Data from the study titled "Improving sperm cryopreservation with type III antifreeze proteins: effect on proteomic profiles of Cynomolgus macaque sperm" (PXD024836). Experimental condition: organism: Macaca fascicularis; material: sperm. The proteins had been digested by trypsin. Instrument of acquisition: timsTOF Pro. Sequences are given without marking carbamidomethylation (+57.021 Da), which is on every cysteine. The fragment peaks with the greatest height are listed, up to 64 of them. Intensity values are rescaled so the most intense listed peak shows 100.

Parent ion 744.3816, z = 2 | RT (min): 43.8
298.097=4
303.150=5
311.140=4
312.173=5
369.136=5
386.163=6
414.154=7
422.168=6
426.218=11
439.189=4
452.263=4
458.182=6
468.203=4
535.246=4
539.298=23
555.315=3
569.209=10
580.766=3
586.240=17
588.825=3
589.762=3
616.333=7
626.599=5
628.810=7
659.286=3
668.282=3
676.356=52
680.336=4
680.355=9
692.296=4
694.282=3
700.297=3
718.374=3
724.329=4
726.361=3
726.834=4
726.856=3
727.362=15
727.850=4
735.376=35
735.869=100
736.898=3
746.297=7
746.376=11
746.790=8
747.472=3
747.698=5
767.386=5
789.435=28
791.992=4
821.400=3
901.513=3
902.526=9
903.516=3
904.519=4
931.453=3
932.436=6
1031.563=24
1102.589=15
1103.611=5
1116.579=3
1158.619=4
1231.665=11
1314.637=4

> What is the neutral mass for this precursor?
By the relation M = (m/z − 1.00728) × 2, M is 1486.749 Da.

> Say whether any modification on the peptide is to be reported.
None.

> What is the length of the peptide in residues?
Number of residues: 13.

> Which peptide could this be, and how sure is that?
QEGAAELIHLNHR (very strong)

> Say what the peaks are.
b3-NH3 (298.097) | y2 (312.173) | b4-NH3 (369.136) | b4 (386.163) | y3 (426.218) | b5-H2O (439.189) | y4 (539.298) | b6-NH3 (569.209) | b6 (586.240) | y5 (676.356) | y12++ (680.355) | precursor-H2O++ (735.376) | precursor-NH3++ (735.869) | y6 (789.435) | y7 (902.526) | b9-H2O (931.453) | b9-NH3 (932.436) | y8 (1031.563) | y9 (1102.589)

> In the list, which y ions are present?
y2, y3, y4, y5, y6, y7, y8, y9 and y12.

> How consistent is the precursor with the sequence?
From the calculated m/z, 744.3893, an error of -10.4 ppm follows.

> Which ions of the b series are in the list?
b4 and b6.

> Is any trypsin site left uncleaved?
None were missed.